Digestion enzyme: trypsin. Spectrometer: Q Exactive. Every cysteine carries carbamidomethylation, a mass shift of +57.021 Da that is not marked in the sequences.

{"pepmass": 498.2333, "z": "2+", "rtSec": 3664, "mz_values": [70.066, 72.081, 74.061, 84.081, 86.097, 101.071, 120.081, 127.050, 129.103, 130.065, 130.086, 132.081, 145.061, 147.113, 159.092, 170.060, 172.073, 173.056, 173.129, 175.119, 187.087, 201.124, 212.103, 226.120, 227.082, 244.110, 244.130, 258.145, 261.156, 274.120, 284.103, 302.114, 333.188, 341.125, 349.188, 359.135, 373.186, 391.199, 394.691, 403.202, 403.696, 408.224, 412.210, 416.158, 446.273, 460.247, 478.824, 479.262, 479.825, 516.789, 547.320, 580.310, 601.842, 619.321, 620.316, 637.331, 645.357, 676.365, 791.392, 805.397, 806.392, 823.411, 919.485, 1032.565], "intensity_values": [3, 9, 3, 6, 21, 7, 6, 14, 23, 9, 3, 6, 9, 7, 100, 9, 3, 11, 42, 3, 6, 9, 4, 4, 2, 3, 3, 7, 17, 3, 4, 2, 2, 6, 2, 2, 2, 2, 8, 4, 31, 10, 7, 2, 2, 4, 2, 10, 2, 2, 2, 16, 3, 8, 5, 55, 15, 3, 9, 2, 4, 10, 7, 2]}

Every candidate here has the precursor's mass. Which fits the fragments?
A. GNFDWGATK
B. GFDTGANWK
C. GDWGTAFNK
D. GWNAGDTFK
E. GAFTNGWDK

The answer is GDWGTAFNK, option C.

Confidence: 0.99
Assignments: 74.061 -> immonium T; 84.081 -> immonium K-NH3; 120.081 -> immonium F; 129.103 -> y1-H2O; 130.086 -> y1-NH3; 145.061 -> a2; 147.113 -> y1; 159.092 -> immonium W; 173.056 -> b2; 244.110 -> internal-WG; 244.130 -> y2-NH3; 261.156 -> y2; 274.120 -> internal-DW-CO; 302.114 -> internal-DW; 341.125 -> b3-H2O; 359.135 -> b3; 391.199 -> y3-NH3; 403.202 -> y7-H2O++; 403.696 -> y7-NH3++; 408.224 -> y3; 412.210 -> y7++; 416.158 -> b4; 479.262 -> y4; 580.310 -> y5; 619.321 -> y6-H2O; 637.331 -> y6; 805.397 -> y7-H2O; 806.392 -> y7-NH3; 823.411 -> y7